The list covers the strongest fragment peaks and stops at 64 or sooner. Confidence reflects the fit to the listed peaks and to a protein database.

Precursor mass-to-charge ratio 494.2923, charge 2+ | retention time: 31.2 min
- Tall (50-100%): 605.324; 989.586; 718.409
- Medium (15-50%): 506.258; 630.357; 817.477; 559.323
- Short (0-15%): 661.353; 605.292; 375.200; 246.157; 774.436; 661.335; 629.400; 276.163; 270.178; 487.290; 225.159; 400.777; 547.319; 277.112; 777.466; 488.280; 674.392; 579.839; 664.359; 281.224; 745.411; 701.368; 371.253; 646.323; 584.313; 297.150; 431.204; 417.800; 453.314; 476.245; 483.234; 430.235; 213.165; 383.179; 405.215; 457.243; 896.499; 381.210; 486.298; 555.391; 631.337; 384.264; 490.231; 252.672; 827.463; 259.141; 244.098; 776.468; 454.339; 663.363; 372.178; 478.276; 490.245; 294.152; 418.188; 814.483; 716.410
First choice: GLVLVTETR
Estimated confidence: 0.99
Modifications: none | Theoretical neutral mass: 986.5760 Da | Precursor mass error: -6.1 ppm | Backbone bonds with an ion: 6 of 8 | Source protein: DUF4139 domain-containing protein (CCNA_01089, A0A0H3C7A5)
Fragment annotation: 259.141 y2-NH3, 270.178 b3, 276.163 y2, 405.215 y3, 506.258 y4, 605.324 y5, 718.409 y6, 817.477 y7
Probably mixed in: GDALAALEAR, charge 2, m/z 493.76; its peaks: 246.157 y2, 375.200 y3, 488.280 y4, 559.323 y5, 630.357 y6, 814.483 y8

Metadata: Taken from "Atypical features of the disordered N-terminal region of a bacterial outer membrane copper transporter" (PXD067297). Derived from Caulobacter vibrioides NA1000. The digestion used trypsin. Spectrometer: timsTOF Pro.